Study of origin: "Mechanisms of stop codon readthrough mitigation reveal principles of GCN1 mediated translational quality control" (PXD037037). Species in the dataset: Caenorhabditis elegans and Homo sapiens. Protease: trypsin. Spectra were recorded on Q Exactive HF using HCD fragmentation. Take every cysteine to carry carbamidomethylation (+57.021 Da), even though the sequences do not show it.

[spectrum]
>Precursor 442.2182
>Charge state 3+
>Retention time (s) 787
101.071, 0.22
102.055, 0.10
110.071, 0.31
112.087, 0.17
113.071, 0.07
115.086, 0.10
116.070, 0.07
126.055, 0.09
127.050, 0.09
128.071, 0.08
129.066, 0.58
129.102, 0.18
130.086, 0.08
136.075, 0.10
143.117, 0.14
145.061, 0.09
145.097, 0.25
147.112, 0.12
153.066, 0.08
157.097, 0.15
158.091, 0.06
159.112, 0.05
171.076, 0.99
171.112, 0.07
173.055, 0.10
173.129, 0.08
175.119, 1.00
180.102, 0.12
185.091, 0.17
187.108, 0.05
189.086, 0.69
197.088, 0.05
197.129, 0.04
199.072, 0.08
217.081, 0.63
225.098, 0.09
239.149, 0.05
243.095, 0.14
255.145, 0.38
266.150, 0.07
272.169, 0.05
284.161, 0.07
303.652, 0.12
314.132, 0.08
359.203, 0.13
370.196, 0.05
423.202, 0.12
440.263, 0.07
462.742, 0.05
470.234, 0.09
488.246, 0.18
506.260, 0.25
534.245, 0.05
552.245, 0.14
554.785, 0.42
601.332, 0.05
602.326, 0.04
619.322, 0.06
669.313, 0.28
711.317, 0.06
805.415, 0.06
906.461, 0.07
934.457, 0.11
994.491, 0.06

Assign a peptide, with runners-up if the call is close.
TDPSVRPMHER (0.99)

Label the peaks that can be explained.
175.119 (y1), 669.313 (y5), 462.742 (y7²⁺), 506.260 (y8²⁺), 554.785 (y9²⁺), 370.196 (y9³⁺), 217.081 (b2), 314.132 (b3), 158.091 (y1-NH3), 906.461 (y7-H2O), 994.491 (y8-NH3), 199.072 (b2-H2O), 189.086 (a2), 266.150 (internal-PSV-H2O), 284.161 (internal-PSV), 440.263 (internal-PSVR), 102.055 (E immonium), 110.071 (H immonium), 112.087 (R-NH3 immonium)